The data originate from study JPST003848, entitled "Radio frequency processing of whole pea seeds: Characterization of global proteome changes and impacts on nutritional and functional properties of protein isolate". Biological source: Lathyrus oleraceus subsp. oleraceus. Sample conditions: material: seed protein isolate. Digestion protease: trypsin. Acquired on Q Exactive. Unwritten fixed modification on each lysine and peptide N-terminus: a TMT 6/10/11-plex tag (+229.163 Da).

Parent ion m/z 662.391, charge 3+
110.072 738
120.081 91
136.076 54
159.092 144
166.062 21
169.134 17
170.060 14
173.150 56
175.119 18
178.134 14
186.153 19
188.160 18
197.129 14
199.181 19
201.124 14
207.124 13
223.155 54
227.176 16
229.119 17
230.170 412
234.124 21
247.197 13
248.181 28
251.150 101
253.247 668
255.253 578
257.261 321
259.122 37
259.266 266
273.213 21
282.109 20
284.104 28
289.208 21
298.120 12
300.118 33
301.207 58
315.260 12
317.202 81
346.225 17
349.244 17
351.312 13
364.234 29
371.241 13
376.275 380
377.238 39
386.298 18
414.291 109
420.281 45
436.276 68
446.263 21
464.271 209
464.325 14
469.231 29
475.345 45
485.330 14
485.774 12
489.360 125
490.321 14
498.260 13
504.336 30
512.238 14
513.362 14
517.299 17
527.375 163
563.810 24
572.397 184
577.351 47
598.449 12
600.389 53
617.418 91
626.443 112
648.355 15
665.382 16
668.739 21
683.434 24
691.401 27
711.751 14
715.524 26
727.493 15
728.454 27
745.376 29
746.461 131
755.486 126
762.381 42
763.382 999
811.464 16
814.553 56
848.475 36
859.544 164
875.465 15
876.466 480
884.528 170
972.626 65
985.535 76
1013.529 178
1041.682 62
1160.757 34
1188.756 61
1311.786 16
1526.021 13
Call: SFPSDLHLLEQLK
ID confidence: firm
Calculated mass: 1984.1399 Da; Bonds covered: 11 of 12; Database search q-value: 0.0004; Organism: Pisum sativum; Measured neutral mass: 1984.151 Da; Order not shown by the fragments: P3-S4
Peaks accounted for: 110.072 (H immonium) | 120.081 (F immonium) | 199.181 (LL-28 internal) | 201.124 (DL-28 internal) | 223.155 (LH-28 internal) | 227.176 (LL internal) | 229.119 (DL internal) | 230.170 (whole tag) | 251.150 (LH internal) | 282.109 (PSD-18 internal) | 289.208 (a_1) | 300.118 (PSD internal) | 317.202 (b_1) | 364.234 (LHL internal) | 376.275 (y_1) | 436.276 (a_2) | 446.263 (b_2-18) | 464.271 (b_2) | 489.360 (y_2) | 498.260 (b_7-18^2) | 563.810 (b_8^2) | 600.389 (y_3-17) | 617.418 (y_3) | 648.355 (b_4) | 728.454 (y_4-18) | 745.376 (b_5-18) | 746.461 (y_4) | 763.382 (b_5) | 848.475 (a_6) | 859.544 (y_5) | 876.466 (b_6) | 972.626 (y_6) | 985.535 (a_7) | 1013.529 (b_7)